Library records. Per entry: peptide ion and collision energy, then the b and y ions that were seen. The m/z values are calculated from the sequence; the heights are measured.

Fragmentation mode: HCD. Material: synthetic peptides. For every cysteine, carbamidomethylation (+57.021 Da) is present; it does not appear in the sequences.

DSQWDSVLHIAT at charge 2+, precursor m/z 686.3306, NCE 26
120.066;11.1 "y1"
191.103;11.2 "y2"
203.066;13.4 "b2"
304.187;3.7 "y3"
331.125;38.5 "b3"
441.246;27.7 "y4"
517.204;21.5 "b4"
534.741;19.9 "b9 2+"
554.330;22.7 "y5"
585.301;13.3 "y10 2+"
591.283;10.1 "b10 2+"
626.801;10.6 "b11 2+"
632.231;9.4 "b5"
653.398;13.1 "y6"
719.263;5.7 "b6"
740.430;33.9 "y7"
818.332;3.3 "b7"
855.457;58.6 "y8"
931.416;3.4 "b8"
1041.536;100.0 "y9"
1068.474;24.5 "b9"
1169.595;6.7 "y10"
1181.559;13.9 "b10"
1252.596;9.3 "b11"

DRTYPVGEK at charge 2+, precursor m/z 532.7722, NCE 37
147.113;100.0 "y1"
272.135;9.6 "b2"
276.155;11.9 "y2"
317.153;35.2 "b5 2+"
333.177;40.7 "y3"
373.183;4.7 "b3"
432.245;8.2 "y4"
475.259;14.9 "y8 2+"
529.298;22.1 "y5"
536.246;57.8 "b4"
633.299;8.1 "b5"
732.367;25.5 "b6"
789.389;49.6 "b7"
793.409;10.3 "y7"
918.432;30.4 "b8"

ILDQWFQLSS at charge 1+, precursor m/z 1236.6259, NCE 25
227.175;3.6 "b2"
306.166;2.3 "y3"
342.202;4.6 "b3"
434.225;7.1 "y4"
470.261;18.1 "b4"
581.293;13.6 "y5"
656.340;55.4 "b5"
767.372;16.4 "y6"
803.409;52.1 "b6"
895.431;4.5 "y7"
931.467;100.0 "b7"
1010.458;3.8 "y8"
1044.551;91.8 "b8"
1131.583;28.5 "b9"

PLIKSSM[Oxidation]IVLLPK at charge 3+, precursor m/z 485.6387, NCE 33
147.113;28.6 "y1"
211.144;25.6 "b2"
244.166;100.0 "y2"
324.228;5.2 "b3"
357.250;11.3 "y3"
387.215;7.3 "b7 2+"
443.757;13.9 "b8 2+"
470.334;9.3 "y4"
493.291;9.7 "b9 2+"
566.344;12.1 "y10 2+"
569.402;11.7 "y5"
622.886;14.5 "y11 2+"
682.486;4.8 "y6"
773.423;8.7 "b7"
886.507;6.5 "b8"
1003.586;9.0 "y9"

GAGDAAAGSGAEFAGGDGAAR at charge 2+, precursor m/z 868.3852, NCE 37
129.066;16.6 "b2"
175.119;26.6 "y1"
186.087;10.7 "b3"
246.156;5.7 "y2"
301.114;32.4 "b4"
317.193;2.4 "y3"
372.151;16.7 "b5"
374.215;100.0 "y4"
443.188;7.0 "b6"
489.242;6.3 "y5"
546.263;6.9 "y6"
603.284;21.7 "y7"
674.322;24.0 "y8"
821.390;34.0 "y9"
950.433;18.1 "y10"
1021.470;11.8 "y11"
1078.491;29.3 "y12"
1165.523;19.2 "y13"
1222.545;63.7 "y14"
1293.582;54.0 "y15"
1364.619;19.2 "y16"
1435.656;3.7 "y17"

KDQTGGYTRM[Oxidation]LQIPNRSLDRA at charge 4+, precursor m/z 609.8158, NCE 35
181.095;5.7 "y3 2+"
237.121;4.5 "b4 2+"
244.129;33.1 "b2"
246.156;69.3 "y2"
361.183;3.9 "y3"
372.188;8.2 "b3"
416.225;2.5 "y7 2+"
464.752;16.4 "y8 2+"
474.267;4.1 "y4"
504.249;6.7 "b9 2+"
521.294;8.6 "y9 2+"
561.299;15.3 "y5"
585.323;37.2 "y10 2+"
587.278;6.9 "b6"
636.335;8.6 "y16 3+"
641.865;13.9 "y11 2+"
655.343;33.5 "y17 3+"
689.025;39.5 "y18 3+"
698.338;7.9 "b12 2+"
715.383;7.5 "y12 2+"
731.036;6.5 "b19 3+"
731.711;67.2 "y19 3+"
770.054;100.0 "y20 3+"
860.428;5.7 "b15 2+"

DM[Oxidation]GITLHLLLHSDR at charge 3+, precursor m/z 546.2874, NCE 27
175.119;5.6 "y1"
257.622;4.2 "y4 2+"
263.070;14.3 "b2"
290.146;0.8 "y2"
314.164;1.3 "y5 2+"
320.091;8.2 "b3"
370.706;0.9 "y6 2+"
377.178;4.0 "y3"
392.687;1.0 "b7 2+"
427.248;2.8 "y7 2+"
433.175;2.8 "b4"
449.229;2.6 "b8 2+"
495.778;18.8 "y8 2+"
505.771;1.0 "b9 2+"
514.237;13.5 "y4"
552.320;7.9 "y9 2+"
602.844;37.7 "y10 2+"
627.321;12.0 "y5"
659.385;10.3 "y11 2+"
687.896;100.0 "y12 2+"
740.405;11.6 "y6"
853.489;9.0 "y7"
897.450;1.0 "b8"
990.548;5.1 "y8"

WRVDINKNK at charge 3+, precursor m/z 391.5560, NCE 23
147.113;7.6 "y1"
252.150;6.3 "y4 2+"
261.156;15.3 "y2"
279.145;11.2 "b4 2+"
308.692;52.4 "y5 2+"
335.687;1.7 "b5 2+"
343.188;3.6 "b2"
366.206;2.6 "y6 2+"
389.251;17.3 "y3"
392.709;2.3 "b6 2+"
415.740;3.6 "y7 2+"
456.756;3.5 "b7 2+"
493.791;20.3 "y8 2+"
503.294;40.5 "y4"
513.778;7.7 "b8 2+"
557.283;100.0 "b4"
616.378;5.1 "y5"
670.367;16.9 "b5"
784.410;7.9 "b6"
912.505;3.3 "b7"

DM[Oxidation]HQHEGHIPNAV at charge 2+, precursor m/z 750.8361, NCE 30
189.123;0.9 "y2"
263.070;1.2 "b2"
303.166;6.5 "y3"
400.129;3.8 "b3"
400.219;100.0 "y4"
494.688;21.3 "b8 2+"
513.303;7.6 "y5"
528.187;6.2 "b4"
551.230;12.3 "b9 2+"
599.757;2.8 "b10 2+"
619.805;6.5 "y11 2+"
650.362;0.7 "y6"
656.778;13.9 "b11 2+"
665.246;4.3 "b5"
692.297;14.2 "b12 2+"
693.323;5.4 "y12 2+"
707.383;2.4 "y7"
794.289;6.8 "b6"
836.426;1.5 "y8"
851.310;3.5 "b7"
973.485;5.8 "y9"
988.369;31.4 "b8"
1101.453;45.3 "b9"
1238.603;0.9 "y11"

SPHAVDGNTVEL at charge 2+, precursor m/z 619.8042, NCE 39
132.102;100.0 "y1"
185.092;11.4 "b2"
261.145;19.7 "y2"
304.145;62.5 "b6 2+"
322.151;59.2 "b3"
389.678;7.4 "b8 2+"
393.188;88.3 "b4"
440.201;14.4 "b9 2+"
492.257;60.8 "b5"
607.283;42.0 "b6"
664.305;37.7 "b7"
778.348;78.3 "b8"
879.396;75.1 "b9"
978.464;11.3 "b10"
1107.506;3.6 "b11"